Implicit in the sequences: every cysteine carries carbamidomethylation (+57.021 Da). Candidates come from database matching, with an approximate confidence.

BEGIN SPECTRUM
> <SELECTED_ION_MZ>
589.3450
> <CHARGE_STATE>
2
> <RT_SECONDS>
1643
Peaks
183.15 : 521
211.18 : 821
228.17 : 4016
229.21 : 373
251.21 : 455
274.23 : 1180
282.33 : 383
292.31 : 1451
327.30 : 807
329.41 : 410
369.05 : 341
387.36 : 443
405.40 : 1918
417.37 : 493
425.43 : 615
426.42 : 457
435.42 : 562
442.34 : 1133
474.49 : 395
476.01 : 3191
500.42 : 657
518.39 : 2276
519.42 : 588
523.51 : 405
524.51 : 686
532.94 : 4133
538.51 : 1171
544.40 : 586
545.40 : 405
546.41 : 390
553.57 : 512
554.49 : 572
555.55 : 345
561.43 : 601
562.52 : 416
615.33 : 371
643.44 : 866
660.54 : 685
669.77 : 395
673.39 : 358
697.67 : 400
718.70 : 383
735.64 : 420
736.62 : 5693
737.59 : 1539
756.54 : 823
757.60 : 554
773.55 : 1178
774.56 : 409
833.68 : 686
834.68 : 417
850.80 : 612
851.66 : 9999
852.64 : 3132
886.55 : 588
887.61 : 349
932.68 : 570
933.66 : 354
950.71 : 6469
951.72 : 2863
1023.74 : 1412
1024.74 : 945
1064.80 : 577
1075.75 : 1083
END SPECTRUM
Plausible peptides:
1. LNVDFALIHK[+8.0142] [99%]
Mods: a heavy SILAC label on K10 | Elemental formula: C49[13C]6H88N12[15N]2O14 | Mass error: +0.7 ppm | Bonds covered: 8 of 9 | Observed mass: 1176.675 Da
Peaks accounted for: 211.18 [b2-NH3]; 228.17 [b2]; 274.23 [y2-H2O]; 292.31 [y2]; 327.30 [b3]; 369.05 [y6^2]; 387.36 [y3-H2O]; 405.40 [y3]; 425.43 [b4-NH3]; 442.34 [b4]; 476.01 [y8^2]; 500.42 [y4-H2O]; 518.39 [y4]; 519.42 [y4+i]; 532.94 [y9^2]; 561.43 [a5]; 643.44 [b6-NH3]; 660.54 [b6]; 736.62 [y6]; 737.59 [y6+i]; 756.54 [b7-NH3]; 773.55 [b7]; 774.56 [b7+i]; 833.68 [y7-H2O]; 834.68 [y7-H2O+i]; 851.66 [y7]; 852.64 [y7+i]; 886.55 [b8]; 887.61 [b8+i]; 932.68 [y8-H2O]; 950.71 [y8]; 951.72 [y8+i]; 1023.74 [b9]; 1024.74 [b9+i]; 1064.80 [y9]

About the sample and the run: Sample species: Mus musculus. The sample: material: embryonic stem cells; silac mix: empty vector IP (light) vs Tet1 FLAG IP (heavy). Enzyme: trypsin. The measurements used LTQ Orbitrap Velos as the mass spectrometer and CID for fragmentation. The fragment scans are low resolution (about ±0.5 m/z).